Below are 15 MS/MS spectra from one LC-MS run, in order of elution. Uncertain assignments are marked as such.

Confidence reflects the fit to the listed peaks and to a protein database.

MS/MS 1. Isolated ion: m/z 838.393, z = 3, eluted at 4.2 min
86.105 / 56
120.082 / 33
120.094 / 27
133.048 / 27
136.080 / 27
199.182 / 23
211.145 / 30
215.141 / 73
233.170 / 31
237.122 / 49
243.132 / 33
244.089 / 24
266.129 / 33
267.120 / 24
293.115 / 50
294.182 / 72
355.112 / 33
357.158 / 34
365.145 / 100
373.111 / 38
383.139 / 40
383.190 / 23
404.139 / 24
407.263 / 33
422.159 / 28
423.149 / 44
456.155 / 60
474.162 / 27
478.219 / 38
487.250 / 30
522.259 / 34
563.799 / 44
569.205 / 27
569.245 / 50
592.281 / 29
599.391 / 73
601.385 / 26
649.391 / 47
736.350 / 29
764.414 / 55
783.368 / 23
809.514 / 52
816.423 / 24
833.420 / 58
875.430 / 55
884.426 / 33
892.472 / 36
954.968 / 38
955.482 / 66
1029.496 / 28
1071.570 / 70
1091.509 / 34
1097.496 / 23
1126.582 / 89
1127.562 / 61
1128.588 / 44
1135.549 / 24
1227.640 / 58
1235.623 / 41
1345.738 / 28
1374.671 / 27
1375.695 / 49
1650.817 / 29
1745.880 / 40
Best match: ETC(+57.02)TLYEEIFTPHQN(+0.98)ELLFK
Posterior probability: 90%
Next best: -
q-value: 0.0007
Ions assigned: 120.08: immonium F, 294.18: y2, 373.11: b3-H2O, 407.26: y3, 474.16: b4-H2O, 563.80: y9++, 649.39: y5, 764.41: y6, 892.47: y7, 954.97: y15++, 1126.58: y9, 1227.64: y10, 1745.88: y14

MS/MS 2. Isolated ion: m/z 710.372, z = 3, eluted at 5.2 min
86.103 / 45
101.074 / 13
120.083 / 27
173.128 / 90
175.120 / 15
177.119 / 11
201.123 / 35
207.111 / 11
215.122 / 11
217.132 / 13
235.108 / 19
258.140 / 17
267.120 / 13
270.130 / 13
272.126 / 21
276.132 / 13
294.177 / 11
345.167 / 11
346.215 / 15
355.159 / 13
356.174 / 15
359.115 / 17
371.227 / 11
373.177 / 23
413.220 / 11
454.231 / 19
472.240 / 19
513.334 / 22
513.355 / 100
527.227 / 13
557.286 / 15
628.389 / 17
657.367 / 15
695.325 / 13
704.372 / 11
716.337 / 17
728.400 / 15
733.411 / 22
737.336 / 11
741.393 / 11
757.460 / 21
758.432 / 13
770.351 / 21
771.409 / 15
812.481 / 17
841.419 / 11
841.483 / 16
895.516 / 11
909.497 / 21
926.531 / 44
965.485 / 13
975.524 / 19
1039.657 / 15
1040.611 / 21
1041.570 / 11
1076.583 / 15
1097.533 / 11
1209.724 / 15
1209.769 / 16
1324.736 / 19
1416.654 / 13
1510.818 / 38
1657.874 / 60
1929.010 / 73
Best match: TVGDVFGEN(+0.98)GLLNALDPIKR
Posterior probability: 90%
Next best: -
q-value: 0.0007
Ions assigned: 120.08: immonium F, 173.13: a2, 175.12: y1, 201.12: b2, 258.14: b3, 272.13: VGD internal, 355.16: b4-H2O, 371.23: y6++, 373.18: b4, 454.23: b5-H2O, 472.24: b5, 513.36: y4, 628.39: y5, 704.37: prec-H2O+++, 926.53: y8, 1209.72: y11, 1324.74: y12, 1510.82: y14, 1657.87: y15, 1929.01: y18

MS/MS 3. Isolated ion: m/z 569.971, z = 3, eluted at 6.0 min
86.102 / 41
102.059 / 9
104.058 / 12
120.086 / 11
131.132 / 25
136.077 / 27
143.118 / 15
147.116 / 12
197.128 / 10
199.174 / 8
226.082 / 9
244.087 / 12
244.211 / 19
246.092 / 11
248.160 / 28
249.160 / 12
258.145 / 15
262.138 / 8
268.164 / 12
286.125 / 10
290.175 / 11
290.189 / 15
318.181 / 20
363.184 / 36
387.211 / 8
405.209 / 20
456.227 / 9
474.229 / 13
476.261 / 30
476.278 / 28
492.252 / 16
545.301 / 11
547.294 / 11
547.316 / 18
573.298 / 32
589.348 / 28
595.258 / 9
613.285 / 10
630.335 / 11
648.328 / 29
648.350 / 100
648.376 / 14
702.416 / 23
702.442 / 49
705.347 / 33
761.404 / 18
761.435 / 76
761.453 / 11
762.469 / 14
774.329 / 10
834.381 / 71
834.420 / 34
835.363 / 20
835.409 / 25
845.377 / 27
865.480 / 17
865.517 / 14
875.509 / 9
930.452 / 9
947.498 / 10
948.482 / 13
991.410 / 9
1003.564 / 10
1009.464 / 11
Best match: (+57.02)-LFSSVNEIITAIDTK
Posterior probability: 70%
Next best: another sequence or form (confidence 30%)
Ions assigned: 143.12: a1, 248.16: y2, 290.19: a2, 318.18: b2, 363.18: y3, 405.21: b3, 474.23: b4-H2O, 476.28: y4, 492.25: b4, 547.32: y5, 573.30: b5-H2O, 630.34: y6-H2O, 648.35: y6, 705.35: b6, 761.44: y7, 930.45: b8-NH3, 947.50: b8, 1003.56: y9

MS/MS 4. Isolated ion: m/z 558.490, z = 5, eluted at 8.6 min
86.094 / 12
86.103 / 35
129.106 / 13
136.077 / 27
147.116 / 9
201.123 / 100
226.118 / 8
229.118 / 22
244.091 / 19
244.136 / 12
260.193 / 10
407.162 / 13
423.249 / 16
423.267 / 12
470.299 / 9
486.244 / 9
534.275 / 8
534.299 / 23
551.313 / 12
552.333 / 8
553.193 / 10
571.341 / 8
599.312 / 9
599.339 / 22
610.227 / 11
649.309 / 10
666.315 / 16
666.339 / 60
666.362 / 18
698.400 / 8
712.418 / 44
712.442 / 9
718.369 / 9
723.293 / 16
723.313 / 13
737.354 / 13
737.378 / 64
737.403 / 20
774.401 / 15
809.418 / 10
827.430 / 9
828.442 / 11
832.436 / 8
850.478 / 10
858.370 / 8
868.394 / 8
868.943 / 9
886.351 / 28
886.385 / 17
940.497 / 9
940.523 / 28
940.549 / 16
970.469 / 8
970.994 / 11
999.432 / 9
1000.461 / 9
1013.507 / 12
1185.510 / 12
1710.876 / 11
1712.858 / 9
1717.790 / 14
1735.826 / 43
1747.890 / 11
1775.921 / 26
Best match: DILDKIELIGNEN(+0.98)HGLYLADQYIK
Posterior probability: 45%
Next best: DILDKIELIGNENHGLYLADQYIK picked at isotope +1 (confidence 35%); DILDKIELIGN(+0.98)ENHGLYLADQYIK (confidence 15%)
Ions assigned for the leading candidate: 86.09: immonium L/I, 136.08: immonium Y, 201.12: a2, 229.12: b2, 244.09: NE internal, 260.19: y2, 423.27: y3, 534.30: y4-NH3, 551.31: y4, 649.31: y5-NH3, 666.34: y5, 698.40: b6, 718.37: y12++, 737.38: y6, 850.48: y7, 940.52: b8, 1717.79: y15-H2O, 1735.83: y15, 1775.92: b16

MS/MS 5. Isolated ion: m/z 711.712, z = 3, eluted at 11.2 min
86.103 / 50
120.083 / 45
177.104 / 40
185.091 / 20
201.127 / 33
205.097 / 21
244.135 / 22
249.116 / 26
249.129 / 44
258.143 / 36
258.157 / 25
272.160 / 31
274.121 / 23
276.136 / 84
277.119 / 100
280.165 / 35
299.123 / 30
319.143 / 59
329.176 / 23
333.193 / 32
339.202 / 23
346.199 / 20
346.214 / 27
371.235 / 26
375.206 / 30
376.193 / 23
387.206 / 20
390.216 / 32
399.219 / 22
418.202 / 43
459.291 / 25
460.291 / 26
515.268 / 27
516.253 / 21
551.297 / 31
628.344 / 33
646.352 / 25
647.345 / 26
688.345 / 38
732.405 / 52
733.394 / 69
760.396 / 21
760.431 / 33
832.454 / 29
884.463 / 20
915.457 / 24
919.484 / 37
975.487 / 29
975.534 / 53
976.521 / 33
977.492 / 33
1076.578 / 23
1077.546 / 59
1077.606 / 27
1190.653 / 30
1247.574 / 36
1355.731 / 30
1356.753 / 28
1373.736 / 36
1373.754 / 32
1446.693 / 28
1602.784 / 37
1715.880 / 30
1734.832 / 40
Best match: FQ(+0.98)VISALPSLTGSVC(+57.02)LLQAK
Posterior probability: 65%
Next best: FQVISALPSLTGSVC(+57.02)LLQAK picked at isotope +1 (confidence 10%); another sequence or form (confidence 25%)
Ions assigned for the leading candidate: 120.08: immonium F, 201.13: y2-NH3, 249.13: a2, 272.16: ISA internal, 277.12: b2, 329.18: y3-NH3, 346.21: y3, 376.19: b3, 387.21: C(+57.02)LL internal, 459.29: y4, 515.27: C(+57.02)LLQ internal, 647.35: b6, 732.41: y6, 760.43: b7, 975.53: y9, 1076.58: y10, 1355.73: y13-H2O, 1356.75: y13-NH3, 1373.75: y13

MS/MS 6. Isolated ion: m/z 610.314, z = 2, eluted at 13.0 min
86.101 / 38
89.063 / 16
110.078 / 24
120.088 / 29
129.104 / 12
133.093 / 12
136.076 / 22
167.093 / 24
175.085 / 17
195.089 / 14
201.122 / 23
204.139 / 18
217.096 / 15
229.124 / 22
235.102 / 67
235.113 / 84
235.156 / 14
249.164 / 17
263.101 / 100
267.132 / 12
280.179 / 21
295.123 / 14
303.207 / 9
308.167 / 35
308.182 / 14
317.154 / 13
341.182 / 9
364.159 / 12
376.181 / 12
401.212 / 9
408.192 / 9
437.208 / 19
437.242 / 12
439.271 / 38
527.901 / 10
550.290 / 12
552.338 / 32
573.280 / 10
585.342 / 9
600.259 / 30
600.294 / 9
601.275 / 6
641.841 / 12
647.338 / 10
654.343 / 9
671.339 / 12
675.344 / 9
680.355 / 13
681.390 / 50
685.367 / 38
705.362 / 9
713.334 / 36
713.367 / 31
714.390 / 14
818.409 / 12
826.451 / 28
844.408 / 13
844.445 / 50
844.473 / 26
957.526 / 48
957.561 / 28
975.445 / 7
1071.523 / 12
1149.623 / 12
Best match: DFLYELH(+57.02)II
Posterior probability: 70%
Next best: another sequence or form (confidence 30%)
Ions assigned: 136.08: immonium Y, 235.10: a2, 263.10: b2, 376.18: b3, 437.21: ELH(+57.02) internal, 550.29: ELH(+57.02)I internal, 552.34: y4, 681.39: y5, 844.45: y6, 957.53: y7, 975.45: b7

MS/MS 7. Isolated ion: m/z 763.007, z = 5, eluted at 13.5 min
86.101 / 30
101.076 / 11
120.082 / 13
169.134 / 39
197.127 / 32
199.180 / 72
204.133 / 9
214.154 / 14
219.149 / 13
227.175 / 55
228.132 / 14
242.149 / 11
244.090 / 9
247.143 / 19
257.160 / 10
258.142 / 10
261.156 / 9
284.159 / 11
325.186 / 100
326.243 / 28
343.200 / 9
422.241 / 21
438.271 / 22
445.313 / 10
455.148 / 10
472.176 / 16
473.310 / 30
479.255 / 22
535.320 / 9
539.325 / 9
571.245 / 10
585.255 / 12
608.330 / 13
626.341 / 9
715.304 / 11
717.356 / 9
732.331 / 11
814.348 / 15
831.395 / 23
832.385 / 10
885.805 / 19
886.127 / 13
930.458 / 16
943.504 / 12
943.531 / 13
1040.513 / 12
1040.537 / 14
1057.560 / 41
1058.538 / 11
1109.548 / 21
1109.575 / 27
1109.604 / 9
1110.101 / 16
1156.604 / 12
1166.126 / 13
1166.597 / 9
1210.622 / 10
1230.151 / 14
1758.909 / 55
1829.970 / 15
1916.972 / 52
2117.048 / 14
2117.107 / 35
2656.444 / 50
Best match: LIVFLNENNVPVQLTSISAPEH(+57.02)KFEGLTQIFQK
Posterior probability: 20%
Next best: LIVFLNENNVPVQLTSISAPEHK(+57.02)FEGLTQIFQK (confidence 10%); LIVFLNENNVPVQLTSISAPE(+57.02)HKFEGLTQIFQK (confidence 5%); another sequence or form (confidence 65%)
Ions assigned for the leading candidate: 120.08: immonium F, 169.13: VP-CO internal, 197.13: VP internal, 199.18: a2, 214.15: QL-CO internal, 219.15: VF-CO internal, 227.18: b2, 228.13: LN internal, 242.15: QL internal, 244.09: NE internal, 247.14: VF internal, 257.16: y2-H2O, 258.14: y2-NH3, 261.16: FL internal, 325.19: PVQ internal, 326.24: b3, 422.24: y3, 438.27: PVQL internal, 445.31: a4, 472.18: NENN internal, 473.31: b4, 535.32: y4, 885.81: y23+++, 943.53: b8, 1040.54: b9-NH3, 1057.56: b9, 1109.58: y19++, 1166.13: y20++, 1230.15: y21++, 1758.91: y14, 1829.97: y15, 1916.97: y16, 2117.11: y18

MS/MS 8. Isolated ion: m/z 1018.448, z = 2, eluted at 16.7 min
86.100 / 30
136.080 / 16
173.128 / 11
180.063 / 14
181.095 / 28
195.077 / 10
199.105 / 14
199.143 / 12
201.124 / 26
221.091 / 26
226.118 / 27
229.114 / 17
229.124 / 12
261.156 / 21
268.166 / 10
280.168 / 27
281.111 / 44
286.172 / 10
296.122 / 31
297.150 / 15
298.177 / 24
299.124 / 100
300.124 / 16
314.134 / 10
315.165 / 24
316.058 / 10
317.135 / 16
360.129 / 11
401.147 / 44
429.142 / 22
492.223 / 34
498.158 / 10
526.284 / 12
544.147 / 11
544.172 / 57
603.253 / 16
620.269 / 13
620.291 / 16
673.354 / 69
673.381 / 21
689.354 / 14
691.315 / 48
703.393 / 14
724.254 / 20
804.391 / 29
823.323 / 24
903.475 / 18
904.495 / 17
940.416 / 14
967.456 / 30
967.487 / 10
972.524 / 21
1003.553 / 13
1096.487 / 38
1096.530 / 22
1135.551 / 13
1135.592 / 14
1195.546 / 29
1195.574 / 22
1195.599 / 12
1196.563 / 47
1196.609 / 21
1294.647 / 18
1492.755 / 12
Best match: C(+39.99)GDIDPTVVEYIAQC(+57.02)ANK
Posterior probability: 70%
Next best: another sequence or form (confidence 30%)
Ions assigned: 261.16: y2, 280.17: PTV-H2O internal, 296.12: DPT-H2O internal, 298.18: PTV internal, 314.13: DPT internal, 315.17: y3-NH3, 316.06: b3, 401.15: a4, 429.14: b4, 492.22: y4, 526.28: PTVVE internal, 544.17: b5, 603.25: y5-NH3, 620.29: y5, 689.35: y12-H2O++, 691.32: y6, 724.25: b7-H2O, 804.39: y7, 823.32: b8-H2O, 940.42: b9, 967.46: y8, 1096.53: y9, 1195.57: y10, 1294.65: y11, 1492.76: y13

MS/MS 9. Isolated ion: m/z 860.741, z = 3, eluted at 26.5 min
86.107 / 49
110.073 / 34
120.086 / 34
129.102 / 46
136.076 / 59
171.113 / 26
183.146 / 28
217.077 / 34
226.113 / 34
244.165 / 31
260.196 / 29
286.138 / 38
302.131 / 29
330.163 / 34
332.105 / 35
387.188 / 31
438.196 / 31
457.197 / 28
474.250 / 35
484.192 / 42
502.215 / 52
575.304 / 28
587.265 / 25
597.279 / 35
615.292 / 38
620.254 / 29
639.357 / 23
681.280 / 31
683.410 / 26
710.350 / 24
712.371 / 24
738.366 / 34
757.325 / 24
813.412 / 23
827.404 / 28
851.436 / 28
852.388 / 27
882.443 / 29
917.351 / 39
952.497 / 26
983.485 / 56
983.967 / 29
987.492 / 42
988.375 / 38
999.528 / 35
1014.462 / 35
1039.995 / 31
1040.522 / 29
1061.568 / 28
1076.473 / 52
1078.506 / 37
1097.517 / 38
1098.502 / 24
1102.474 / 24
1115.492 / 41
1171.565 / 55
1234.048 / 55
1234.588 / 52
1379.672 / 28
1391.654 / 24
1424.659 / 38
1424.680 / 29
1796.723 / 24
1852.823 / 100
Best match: LGDTDLIAEVEH(+57.02)DYTIYGEELK
Posterior probability: 55%
Next best: LGDTDLIAEVEHD(+57.02)YTIYGEELK (confidence 15%); another sequence or form (confidence 30%)
Ions assigned for the leading candidate: 110.07: immonium H, 129.10: y1-H2O, 136.08: immonium Y, 171.11: b2, 260.20: y2, 286.14: b3, 330.16: TDL internal, 387.19: b4, 502.22: b5, 575.30: y5, 597.28: b6-H2O, 615.29: b6, 738.37: y6, 851.44: y7, 952.50: y8, 983.49: y16++, 1097.52: y18++, 1424.66: y11

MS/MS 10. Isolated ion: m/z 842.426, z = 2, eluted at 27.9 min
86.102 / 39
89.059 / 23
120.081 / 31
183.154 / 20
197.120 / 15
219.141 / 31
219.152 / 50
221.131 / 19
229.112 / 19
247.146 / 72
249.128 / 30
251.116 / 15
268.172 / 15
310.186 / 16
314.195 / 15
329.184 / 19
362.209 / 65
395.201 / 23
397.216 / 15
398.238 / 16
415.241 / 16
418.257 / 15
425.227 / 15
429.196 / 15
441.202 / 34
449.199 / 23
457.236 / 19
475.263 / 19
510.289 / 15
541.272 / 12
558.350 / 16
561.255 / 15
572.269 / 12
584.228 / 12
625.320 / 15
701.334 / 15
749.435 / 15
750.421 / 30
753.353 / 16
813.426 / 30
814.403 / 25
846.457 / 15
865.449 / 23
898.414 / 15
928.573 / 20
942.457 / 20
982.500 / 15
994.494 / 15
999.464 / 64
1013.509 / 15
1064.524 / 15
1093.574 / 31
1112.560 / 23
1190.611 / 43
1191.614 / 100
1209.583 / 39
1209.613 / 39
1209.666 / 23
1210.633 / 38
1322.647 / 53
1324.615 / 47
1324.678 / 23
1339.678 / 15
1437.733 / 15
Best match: VFLDPLGEIQN(+0.98)FYK
Posterior probability: 98%
Next best: -
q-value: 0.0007
Ions assigned: 120.08: immonium F, 219.15: a2, 247.15: b2, 457.24: y3, 475.26: b4, 510.29: PLGEI internal, 572.27: y4, 813.43: y6, 942.46: y7, 999.46: y8, 1112.56: y9, 1191.61: y10-H2O, 1209.61: y10, 1437.73: y12

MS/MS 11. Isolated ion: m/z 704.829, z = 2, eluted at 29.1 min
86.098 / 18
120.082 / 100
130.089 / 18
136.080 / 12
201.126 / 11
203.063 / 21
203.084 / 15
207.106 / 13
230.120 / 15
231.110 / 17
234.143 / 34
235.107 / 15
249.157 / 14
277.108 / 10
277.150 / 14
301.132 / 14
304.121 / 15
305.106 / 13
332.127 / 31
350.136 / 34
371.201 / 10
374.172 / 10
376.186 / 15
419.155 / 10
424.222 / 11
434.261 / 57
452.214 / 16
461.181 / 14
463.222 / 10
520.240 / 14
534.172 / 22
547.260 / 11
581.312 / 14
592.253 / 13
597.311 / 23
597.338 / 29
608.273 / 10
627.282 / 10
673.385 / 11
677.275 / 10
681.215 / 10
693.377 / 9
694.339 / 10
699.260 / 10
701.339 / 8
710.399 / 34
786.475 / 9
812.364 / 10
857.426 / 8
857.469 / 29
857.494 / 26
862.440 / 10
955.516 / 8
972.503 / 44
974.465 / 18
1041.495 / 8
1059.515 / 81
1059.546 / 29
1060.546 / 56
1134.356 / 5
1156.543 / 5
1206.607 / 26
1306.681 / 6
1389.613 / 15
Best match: N(+0.98)SFSDFLYSISK
Posterior probability: 98%
Next best: -
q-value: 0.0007
Ions assigned: 86.10: immonium L/I, 120.08: immonium F, 130.09: y1-NH3, 203.06: b2, 234.14: y2, 235.11: SF internal, 332.13: b3-H2O, 350.14: b3, 376.19: DFL internal, 419.16: b4-H2O, 424.22: FLY internal, 434.26: y4, 693.38: y6-NH3, 699.26: b6, 710.40: y6, 857.47: y7, 972.50: y8, 1059.55: y9, 1206.61: y10

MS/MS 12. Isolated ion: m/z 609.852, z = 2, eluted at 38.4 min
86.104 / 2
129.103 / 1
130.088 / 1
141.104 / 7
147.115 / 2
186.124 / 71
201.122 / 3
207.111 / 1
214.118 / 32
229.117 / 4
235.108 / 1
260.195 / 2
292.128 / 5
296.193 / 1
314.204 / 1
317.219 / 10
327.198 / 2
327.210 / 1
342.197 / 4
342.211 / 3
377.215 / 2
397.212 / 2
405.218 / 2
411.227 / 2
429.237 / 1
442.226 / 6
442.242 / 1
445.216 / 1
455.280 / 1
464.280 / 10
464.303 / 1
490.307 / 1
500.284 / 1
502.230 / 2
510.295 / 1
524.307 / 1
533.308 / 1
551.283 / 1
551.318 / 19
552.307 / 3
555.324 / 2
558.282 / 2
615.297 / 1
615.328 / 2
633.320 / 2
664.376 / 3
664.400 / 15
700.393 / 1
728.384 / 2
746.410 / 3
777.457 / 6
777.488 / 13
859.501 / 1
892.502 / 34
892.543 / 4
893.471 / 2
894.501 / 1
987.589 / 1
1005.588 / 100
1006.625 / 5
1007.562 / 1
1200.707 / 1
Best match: (+57.02)-GVLDLLSFGLK
Posterior probability: 65%
Next best: another sequence or form (confidence 35%)
Ions assigned: 129.10: y1-H2O, 130.09: y1-NH3, 147.12: y1, 186.12: a2, 201.12: LS internal, 207.11: SF-CO internal, 214.12: b2, 229.12: LD internal, 235.11: SF internal, 260.20: y2, 292.13: SFG internal, 296.19: LLS-H2O internal, 314.20: LLS internal, 317.22: y3, 327.20: b3, 442.23: b4, 464.28: y4, 533.31: y5-H2O, 551.32: y5, 555.32: b5, 664.40: y6, 777.49: y7, 892.50: y8, 987.59: y9-H2O, 1005.59: y9

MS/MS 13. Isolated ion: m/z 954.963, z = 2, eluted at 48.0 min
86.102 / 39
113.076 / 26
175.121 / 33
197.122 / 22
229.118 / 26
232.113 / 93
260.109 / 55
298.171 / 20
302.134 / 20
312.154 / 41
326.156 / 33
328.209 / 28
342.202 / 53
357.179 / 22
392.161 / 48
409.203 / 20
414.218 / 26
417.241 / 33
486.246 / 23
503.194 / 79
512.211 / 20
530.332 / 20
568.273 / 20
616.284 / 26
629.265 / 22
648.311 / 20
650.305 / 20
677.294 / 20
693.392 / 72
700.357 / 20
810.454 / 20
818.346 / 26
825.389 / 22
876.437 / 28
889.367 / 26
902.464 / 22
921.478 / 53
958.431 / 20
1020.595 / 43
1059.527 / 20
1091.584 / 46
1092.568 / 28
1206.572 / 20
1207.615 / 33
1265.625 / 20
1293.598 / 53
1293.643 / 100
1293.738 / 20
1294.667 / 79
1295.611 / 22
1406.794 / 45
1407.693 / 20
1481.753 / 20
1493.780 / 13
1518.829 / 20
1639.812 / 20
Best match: (+57.02)-MADQISDAVLDYIIER
Posterior probability: 70%
Next best: another sequence or form (confidence 30%)
Ions assigned: 175.12: y1, 232.11: a2, 260.11: b2, 357.18: DQI internal, 417.24: y3, 503.19: b4, 530.33: y4, 616.28: b5, 693.39: y5, 818.35: b7, 889.37: b8, 1293.64: y11

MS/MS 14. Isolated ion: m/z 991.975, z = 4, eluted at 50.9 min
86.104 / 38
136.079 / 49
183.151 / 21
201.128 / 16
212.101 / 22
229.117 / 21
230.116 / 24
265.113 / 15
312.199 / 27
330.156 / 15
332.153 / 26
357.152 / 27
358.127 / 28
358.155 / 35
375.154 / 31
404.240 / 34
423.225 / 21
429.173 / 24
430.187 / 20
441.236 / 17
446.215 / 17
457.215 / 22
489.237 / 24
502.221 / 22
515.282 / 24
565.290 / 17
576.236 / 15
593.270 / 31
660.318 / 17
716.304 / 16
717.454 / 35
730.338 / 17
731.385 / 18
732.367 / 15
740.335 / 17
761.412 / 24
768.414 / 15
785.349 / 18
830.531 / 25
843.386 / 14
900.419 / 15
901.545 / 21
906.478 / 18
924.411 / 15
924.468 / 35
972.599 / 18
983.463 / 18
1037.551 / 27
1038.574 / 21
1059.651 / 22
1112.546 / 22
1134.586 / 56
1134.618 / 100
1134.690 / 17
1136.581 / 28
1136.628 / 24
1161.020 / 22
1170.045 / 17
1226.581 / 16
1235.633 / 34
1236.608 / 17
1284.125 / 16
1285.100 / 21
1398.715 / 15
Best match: NPYAFFQN(+0.98)HTQAHIEPTILDLDYTPLYDLESGIK
Posterior probability: 55%
Next best: NPYAFFQNHTQ(+0.98)AHIEPTILDLDYTPLYDLESGIK (confidence 20%); NPYAFFQ(+0.98)NHTQAHIEPTILDLDYTPLYDLESGIK (confidence 15%); another sequence or form (confidence 10%)
Ions assigned for the leading candidate: 212.10: b2, 357.15: b3-H2O, 429.17: b4-NH3, 441.24: IEPT internal, 489.24: PLYD internal, 515.28: y5-H2O, 576.24: b5-NH3, 593.27: b5, 740.34: b6, 761.41: y7, 900.42: b15++, 924.47: y8, 1037.55: y9, 1112.55: b19++, 1134.62: y10, 1170.05: b20++, 1226.58: b21++, 1235.63: y11, 1284.13: b22++, 1398.72: y12

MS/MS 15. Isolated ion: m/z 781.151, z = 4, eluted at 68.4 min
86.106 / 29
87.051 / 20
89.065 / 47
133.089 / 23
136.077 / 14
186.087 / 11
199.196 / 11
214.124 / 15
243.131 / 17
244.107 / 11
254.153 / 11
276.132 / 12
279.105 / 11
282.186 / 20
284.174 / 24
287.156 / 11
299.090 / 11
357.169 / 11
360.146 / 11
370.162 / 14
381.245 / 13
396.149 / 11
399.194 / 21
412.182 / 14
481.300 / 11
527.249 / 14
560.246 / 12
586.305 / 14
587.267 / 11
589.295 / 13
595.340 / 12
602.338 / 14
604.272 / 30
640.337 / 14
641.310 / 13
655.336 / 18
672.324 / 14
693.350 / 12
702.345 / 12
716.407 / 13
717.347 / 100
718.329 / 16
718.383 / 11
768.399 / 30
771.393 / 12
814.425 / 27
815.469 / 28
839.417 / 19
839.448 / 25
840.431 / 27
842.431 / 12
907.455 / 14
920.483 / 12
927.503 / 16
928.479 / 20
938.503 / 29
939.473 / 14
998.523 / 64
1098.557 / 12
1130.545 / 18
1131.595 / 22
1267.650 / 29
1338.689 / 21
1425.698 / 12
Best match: (+57.02)-APYTDLPIAVLVNGGSASASEIVAGALQDHK
Posterior probability: 35%
Next best: another sequence or form (confidence 65%)
Ions assigned: 136.08: immonium Y, 284.17: y2, 381.25: PIAV internal, 399.19: y3, 527.25: y4, 640.34: y5, 718.33: b6, 768.40: y7, 839.45: y8, 840.43: y18-H2O++, 920.48: y9-H2O, 928.48: b8, 938.50: y9, 998.52: y30+++, 1267.65: y12, 1338.69: y13

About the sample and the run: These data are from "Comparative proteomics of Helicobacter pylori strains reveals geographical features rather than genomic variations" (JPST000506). The protease used was trypsin.